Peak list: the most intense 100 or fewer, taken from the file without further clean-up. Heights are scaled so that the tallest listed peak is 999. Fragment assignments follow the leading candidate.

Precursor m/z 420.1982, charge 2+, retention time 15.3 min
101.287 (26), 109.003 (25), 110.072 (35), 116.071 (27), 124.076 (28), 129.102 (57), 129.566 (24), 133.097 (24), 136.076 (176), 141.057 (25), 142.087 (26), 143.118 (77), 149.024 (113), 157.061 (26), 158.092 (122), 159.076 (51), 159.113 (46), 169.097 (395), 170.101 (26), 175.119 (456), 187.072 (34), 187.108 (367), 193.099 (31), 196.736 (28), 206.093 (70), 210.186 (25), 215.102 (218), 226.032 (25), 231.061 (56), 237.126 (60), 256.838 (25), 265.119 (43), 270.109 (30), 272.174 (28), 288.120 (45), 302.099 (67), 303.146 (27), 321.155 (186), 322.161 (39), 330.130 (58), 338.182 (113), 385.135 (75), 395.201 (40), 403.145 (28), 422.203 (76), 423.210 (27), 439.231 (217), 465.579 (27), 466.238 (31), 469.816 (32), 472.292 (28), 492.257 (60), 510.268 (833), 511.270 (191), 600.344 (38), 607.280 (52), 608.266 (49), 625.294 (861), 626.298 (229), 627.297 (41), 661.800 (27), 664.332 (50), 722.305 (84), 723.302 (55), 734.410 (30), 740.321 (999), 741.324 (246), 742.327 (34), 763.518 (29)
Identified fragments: y(1) (175.119) | y(2) (338.182) | y(3) (439.231) | y(4) (510.268) | y(5) (625.294) | y(6) (740.321) | b(2) (215.102) | b(3) (330.130) | y(1)-NH3 (158.092) | y(2)-NH3 (321.155) | y(3)-NH3 (422.203) | y(4)-H2O (492.257) | y(5)-H2O (607.280) | y(5)-NH3 (608.266) | y(6)-H2O (722.305) | a(2) (187.108) | int. DA-CO (159.076) | int. DA (187.072) | int. DD (231.061) | int. TY-CO (237.126) | int. TY (265.119) | int. DAT-H2O (270.109) | int. DAT (288.120) | int. DDA (302.099) | int. DDAT (403.145) | immonium Y (136.076) | y(2)-NH3 isotope (322.161) | y(3)-NH3 isotope (423.210) | y(4) isotope (511.270) | y(5) isotope (626.298) | y(5) 2nd isotope (627.297) | y(6)-H2O isotope (723.302) | y(6) isotope (741.324) | y(6) 2nd isotope (742.327)
Rank 1: VDDATYR, 99%
Modified residues: none
Chemical formula: C35H54N10O14
Calculated monoisotopic mass: 838.3821 Da
Mass error: -0.3 ppm
Share of listed intensity explained: 79%
Bonds covered: 6 of 6
Measured neutral mass: 838.382 Da

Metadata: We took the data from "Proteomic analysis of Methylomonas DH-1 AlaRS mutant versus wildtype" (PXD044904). The sample derives from Methylomonas sp. Experimental condition: strain: DH-1; material: cells; medium: nitrate mineral salts medium with 20% methane. The proteins had been digested by trypsin. The instrument in this experiment was Q Exactive Plus; ions were fragmented by HCD.